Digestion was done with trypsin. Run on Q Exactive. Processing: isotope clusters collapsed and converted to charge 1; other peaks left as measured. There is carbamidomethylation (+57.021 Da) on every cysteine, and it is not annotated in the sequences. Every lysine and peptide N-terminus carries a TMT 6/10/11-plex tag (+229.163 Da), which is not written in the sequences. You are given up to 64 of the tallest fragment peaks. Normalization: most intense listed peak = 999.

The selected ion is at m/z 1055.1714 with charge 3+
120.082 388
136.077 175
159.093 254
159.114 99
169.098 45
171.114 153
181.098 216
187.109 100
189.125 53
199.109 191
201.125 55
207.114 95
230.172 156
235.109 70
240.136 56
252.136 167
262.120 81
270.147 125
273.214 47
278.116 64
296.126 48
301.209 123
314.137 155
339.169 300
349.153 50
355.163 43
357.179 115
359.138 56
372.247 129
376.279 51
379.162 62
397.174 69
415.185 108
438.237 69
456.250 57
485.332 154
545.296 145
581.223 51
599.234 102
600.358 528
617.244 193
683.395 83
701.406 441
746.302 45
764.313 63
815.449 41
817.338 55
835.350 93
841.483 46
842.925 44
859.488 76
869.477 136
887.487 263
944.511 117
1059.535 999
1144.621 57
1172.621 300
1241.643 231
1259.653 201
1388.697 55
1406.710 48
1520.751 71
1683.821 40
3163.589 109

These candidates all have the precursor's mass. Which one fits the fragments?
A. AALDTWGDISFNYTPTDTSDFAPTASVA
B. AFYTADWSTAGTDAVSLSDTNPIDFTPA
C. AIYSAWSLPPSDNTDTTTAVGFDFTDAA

A, which is AALDTWGDISFNYTPTDTSDFAPTASVA. How many b and y ions match? 15 for A, 2 for B and 1 for C.

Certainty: 99%
Assignments:
| m/z | ion |
|---|---|
| 120.082 | Imm-F |
| 136.077 | Imm-Y |
| 159.093 | Imm-W |
| 159.114 | SV-CO internal |
| 169.098 | AP internal |
| 171.114 | y2-H2O |
| 181.098 | TP-H2O internal |
| 187.109 | SV internal |
| 189.125 | y2 |
| 199.109 | TP internal |
| 201.125 | IS internal |
| 207.114 | SF-CO internal |
| 230.172 | intact tag |
| 235.109 | SF internal |
| 252.136 | APT-H2O internal |
| 262.120 | FN internal |
| 270.147 | APT internal |
| 273.214 | a1 |
| 278.116 | NY internal |
| 296.126 | PTD-H2O internal |
| 301.209 | b1 |
| 314.137 | PTD internal |
| 349.153 | SFN internal |
| 357.179 | PTAS internal |
| 359.138 | WGD internal |
| 372.247 | b2 |
| 379.162 | NYT internal |
| 415.185 | TPTD internal |
| 456.250 | PTASV internal |
| 485.332 | b3 |
| 545.296 | y6 |
| 600.358 | b4 |
| 617.244 | PTDTSD internal |
| 683.395 | b5-H2O |
| 701.406 | b5 |
| 859.488 | a6 |
| 869.477 | b6-H2O |
| 887.487 | b6 |
| 944.511 | b7 |
| 1059.535 | b8 |
| 1144.621 | a9 |
| 1172.621 | b9 |
| 1241.643 | b10-H2O |
| 1259.653 | b10 |
| 1406.710 | b11 |
| 1520.751 | b12 |
| 1683.821 | b13 |